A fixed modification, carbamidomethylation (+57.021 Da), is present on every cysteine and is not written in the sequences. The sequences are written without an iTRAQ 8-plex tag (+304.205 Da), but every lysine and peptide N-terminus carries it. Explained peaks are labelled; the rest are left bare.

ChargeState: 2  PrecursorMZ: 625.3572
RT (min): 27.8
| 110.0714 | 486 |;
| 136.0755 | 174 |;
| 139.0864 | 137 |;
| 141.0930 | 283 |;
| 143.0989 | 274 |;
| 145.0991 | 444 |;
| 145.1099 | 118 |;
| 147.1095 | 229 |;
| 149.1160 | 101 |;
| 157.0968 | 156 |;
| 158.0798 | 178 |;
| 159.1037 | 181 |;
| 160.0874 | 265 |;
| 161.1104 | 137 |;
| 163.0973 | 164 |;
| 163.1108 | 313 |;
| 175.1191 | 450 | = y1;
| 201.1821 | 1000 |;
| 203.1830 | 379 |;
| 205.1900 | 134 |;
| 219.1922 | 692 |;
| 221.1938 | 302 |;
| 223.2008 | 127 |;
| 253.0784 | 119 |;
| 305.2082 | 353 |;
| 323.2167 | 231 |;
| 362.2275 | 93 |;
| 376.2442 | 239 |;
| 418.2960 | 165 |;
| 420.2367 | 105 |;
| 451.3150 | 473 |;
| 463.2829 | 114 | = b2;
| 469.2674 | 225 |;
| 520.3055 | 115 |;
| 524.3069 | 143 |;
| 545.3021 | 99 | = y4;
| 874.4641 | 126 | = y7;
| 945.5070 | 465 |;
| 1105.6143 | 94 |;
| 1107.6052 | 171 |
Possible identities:
#1 ASIEEIQR	90%
Modifications: only the fixed ones | Theoretical neutral mass: 1248.6981 Da | Explained intensity: 8% | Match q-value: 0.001 | Protein match: Putative carnitine O-acetyltransferase-like (C7M84_015265, A0A423SR24) | Protein positions: 283-290 | Organism: Penaeus vannamei

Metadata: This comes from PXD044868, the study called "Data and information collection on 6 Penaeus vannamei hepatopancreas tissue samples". Species of origin: Penaeus vannamei. Experimental condition: material: hepatopancreas; treatment: white spot syndrome virus infection; time: 12 h post infection. Proteolytic enzyme: trypsin. MS instrument: Q Exactive HF.